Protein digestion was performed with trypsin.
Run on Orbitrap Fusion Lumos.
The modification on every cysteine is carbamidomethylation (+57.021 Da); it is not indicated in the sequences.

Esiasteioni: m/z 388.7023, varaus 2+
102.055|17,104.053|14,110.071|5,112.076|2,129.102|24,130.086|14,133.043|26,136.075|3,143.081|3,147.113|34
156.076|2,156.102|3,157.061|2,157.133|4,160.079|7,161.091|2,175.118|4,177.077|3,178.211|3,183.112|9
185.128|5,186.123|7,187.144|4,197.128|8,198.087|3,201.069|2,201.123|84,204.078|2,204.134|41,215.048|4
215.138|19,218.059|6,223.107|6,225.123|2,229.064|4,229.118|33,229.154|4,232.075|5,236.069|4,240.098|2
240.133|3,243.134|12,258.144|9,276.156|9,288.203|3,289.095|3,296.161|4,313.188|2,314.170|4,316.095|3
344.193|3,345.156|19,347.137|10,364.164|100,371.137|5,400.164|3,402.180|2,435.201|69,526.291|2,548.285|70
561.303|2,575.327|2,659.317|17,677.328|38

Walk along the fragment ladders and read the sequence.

With m/z 388.7023 and charge 2+, the precursor has a neutral mass of 775.390 Da.

Starting from water plus a proton (19.018), the y series reads from the C-terminus:
y1 147.113: +128.095 = K
y2 204.134: +57.021 = G
y3 364.164: +160.030 = C(+57.02)
y4 435.201: +71.037 = A
y5 548.285: +113.084 = L/I
y6 677.328: +129.043 = E
Last y ion to MH+: 99.07 = V

Sequence matched: VELACGK (theoretical mass 775.390 Da). Note that the steps do not separate L from I.

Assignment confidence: 99%
Fragment annotation:
147.11 → y1
204.13 → y2
364.16 → y3
435.20 → y4
548.29 → y5
677.33 → y6
229.12 → b2
129.10 → y1-H2O
130.09 → y1-NH3
186.12 → y2-H2O
347.14 → y3-NH3
659.32 → y6-H2O
201.12 → a2
157.13 → int LA-CO
185.13 → int LA
204.08 → int AC-CO
215.14 → int EL-CO
218.06 → int CG
225.12 → int EL-H2O
232.08 → int AC
243.13 → int EL
289.10 → int ACG
296.16 → int ELA-H2O
314.17 → int ELA
345.16 → int LAC
402.18 → int LACG
102.06 → immonium E
133.04 → immonium C(cam)